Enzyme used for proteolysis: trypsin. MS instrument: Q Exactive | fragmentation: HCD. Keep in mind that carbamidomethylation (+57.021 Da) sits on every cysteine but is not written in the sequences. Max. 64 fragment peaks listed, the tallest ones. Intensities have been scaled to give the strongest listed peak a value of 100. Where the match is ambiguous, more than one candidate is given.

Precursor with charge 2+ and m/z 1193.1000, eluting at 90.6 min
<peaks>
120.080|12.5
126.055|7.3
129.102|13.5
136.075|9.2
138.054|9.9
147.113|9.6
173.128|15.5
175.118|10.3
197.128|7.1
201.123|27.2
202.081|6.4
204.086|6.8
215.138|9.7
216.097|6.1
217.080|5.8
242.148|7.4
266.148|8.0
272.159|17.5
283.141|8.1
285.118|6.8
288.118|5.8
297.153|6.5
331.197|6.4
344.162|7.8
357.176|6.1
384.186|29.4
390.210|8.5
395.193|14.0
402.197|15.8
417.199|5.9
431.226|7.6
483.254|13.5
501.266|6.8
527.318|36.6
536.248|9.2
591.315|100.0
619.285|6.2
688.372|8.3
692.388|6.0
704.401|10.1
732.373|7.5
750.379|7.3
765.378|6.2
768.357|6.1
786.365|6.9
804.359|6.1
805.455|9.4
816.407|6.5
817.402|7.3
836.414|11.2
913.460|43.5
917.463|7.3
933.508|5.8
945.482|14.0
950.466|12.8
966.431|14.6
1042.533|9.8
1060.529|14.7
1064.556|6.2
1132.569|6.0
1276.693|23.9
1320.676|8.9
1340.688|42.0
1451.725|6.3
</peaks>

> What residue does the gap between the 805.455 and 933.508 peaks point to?
Difference 128.053, in line with glutamine (Q) (residue mass 128.059).

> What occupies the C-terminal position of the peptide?
Lysine, symbol K.

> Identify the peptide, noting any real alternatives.
VTNSVSSELQPYFQTLPVM[+15.9949]TK
Match confidence: 0.99

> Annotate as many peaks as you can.
120.080 (immonium F) | 129.102 (y1-H2O) | 136.075 (immonium Y) | 147.113 (y1) | 173.128 (a2) | 197.128 (internal PV) | 201.123 (b2) | 202.081 (internal NS) | 215.138 (internal TL) | 216.097 (internal TN) | 217.080 (internal SE) | 242.148 (internal LQ) | 297.153 (b3-H2O) | 331.197 (y3-CH4SO) | 344.162 (internal PVM[+15.9949]) | 384.186 (b4-H2O) | 395.193 (y3) | 402.197 (b4) | 417.199 (internal SSEL) | 483.254 (b5-H2O) | 501.266 (b5) | 527.318 (y5-CH4SO) | 536.248 (internal QPYF) | 591.315 (y5) | 704.401 (y6) | 750.379 (internal PYFQTL) | 786.365 (b8-H2O) | 804.359 (b8) | 805.455 (y7) | 917.463 (b9) | 933.508 (y8) | 1276.693 (y11-CH4SO) | 1340.688 (y11) | 1451.725 (y12-NH3)